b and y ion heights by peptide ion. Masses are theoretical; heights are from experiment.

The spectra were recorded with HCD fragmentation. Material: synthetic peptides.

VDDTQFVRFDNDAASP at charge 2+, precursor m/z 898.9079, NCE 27
116.071,70 [y1];203.103,100 [y2];215.103,6 [b2];274.140,3 [y3]
330.130,8 [b3];431.177,9 [b4];559.236,9 [b5];574.247,1 [y6]
612.288,2 [b10++];619.794,1 [y11++];669.310,3 [b11++];706.304,10 [b6]
726.823,22 [b12++];762.342,19 [b13++];791.860,4 [y14++];797.860,10 [b14++]
805.373,6 [b7];841.376,14 [b15++];961.474,14 [b8];992.443,9 [y9]
1091.512,4 [y10];1108.542,5 [b9];1223.569,8 [b10];1238.580,7 [y11]
1337.612,4 [b11];1366.639,1 [y12];1452.639,9 [b12];1523.676,10 [b13]
1582.713,1 [y14];1594.713,29 [b14];1681.745,8 [b15]

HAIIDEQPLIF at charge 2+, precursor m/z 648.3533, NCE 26
166.086,22 [y1];209.103,3 [b2];279.170,21 [y2];322.187,3 [b3]
340.174,2 [b6++];404.203,18 [b7++];435.271,3 [b4];452.730,71 [b8++]
489.307,16 [y4];509.272,31 [b9++];550.298,5 [b5];679.341,8 [b6]
807.400,100 [b7];974.519,1 [y8];1017.536,67 [b9];1130.620,6 [b10]

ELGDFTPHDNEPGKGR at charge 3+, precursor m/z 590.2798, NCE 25
175.119,1 [y1];243.134,11 [b2];257.658,13 [y5++];300.155,2 [b3]
379.201,5 [y7++];436.715,1 [y8++];505.244,16 [y9++];514.310,17 [y5]
553.771,87 [y10++];562.251,1 [b5];604.294,25 [y11++];677.829,28 [y12++]
735.342,11 [y13++];757.395,2 [y7];763.853,100 [y14++];820.395,2 [y15++]
872.422,4 [y8];1106.534,5 [y10]

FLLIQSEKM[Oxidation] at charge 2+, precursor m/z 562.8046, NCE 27
166.053,11 [y1];261.160,90 [b2];294.148,12 [y2];319.644,2 [y5++]
374.244,46 [b3];376.186,4 [y6++];423.191,5 [y3];432.728,11 [y7++]
487.328,7 [b4];489.270,4 [y8++];510.223,33 [y4];615.386,3 [b5]
638.281,53 [y5];702.419,1 [b6];751.365,69 [y6];831.461,1 [b7]
864.450,100 [y7];959.556,2 [b8];977.534,9 [y8]